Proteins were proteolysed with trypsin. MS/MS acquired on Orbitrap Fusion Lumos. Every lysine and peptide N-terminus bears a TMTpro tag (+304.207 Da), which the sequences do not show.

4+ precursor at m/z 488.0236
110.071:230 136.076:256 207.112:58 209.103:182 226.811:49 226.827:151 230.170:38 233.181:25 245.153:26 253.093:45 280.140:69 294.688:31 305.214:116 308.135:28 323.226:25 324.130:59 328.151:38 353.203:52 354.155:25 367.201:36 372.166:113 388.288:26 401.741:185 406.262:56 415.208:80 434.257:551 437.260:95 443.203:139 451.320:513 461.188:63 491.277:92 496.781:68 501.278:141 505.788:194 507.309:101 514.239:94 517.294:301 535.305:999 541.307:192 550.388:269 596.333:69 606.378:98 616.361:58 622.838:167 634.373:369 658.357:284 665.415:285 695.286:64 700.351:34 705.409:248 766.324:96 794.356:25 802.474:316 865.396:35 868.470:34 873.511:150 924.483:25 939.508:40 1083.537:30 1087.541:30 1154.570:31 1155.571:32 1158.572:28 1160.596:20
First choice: ETVAYAHAHDVK
Certainty: almost certain, 99%
Close rivals: none close
Monoisotopic mass: 1948.0664 Da
Error: -0.5 ppm
Explained intensity: 82%
Backbone bonds with an ion: 11 of 11
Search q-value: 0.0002
Precursor neutral mass: 1948.065 Da
Marked peaks:
- 451.320: y1
- 550.388: y2
- 665.415: y3
- 802.474: y4
- 401.741: y4++
- 873.511: y5
- 437.260: y5++
- 505.788: y6++
- 541.307: y7++
- 622.838: y8++
- 658.357: y9++
- 434.257: b1
- 535.305: b2
- 634.373: b3
- 705.409: b4
- 868.470: b5
- 939.508: b6
- 700.351: b10++
- 496.781: y6-H2O++
- 517.294: b2-H2O
- 616.361: b3-H2O
- 406.262: a1
- 507.309: a2
- 606.378: a3
- 209.103: int(AH)
- 253.093: int(HD)
- 280.140: int(AHA)
- 324.130: int(AHD)
- 372.166: int(YAH)
- 443.203: int(AYAH)
- 461.188: int(HAHD)
- 110.071: immonium H
- 136.076: immonium Y
- 305.214: cleaved tag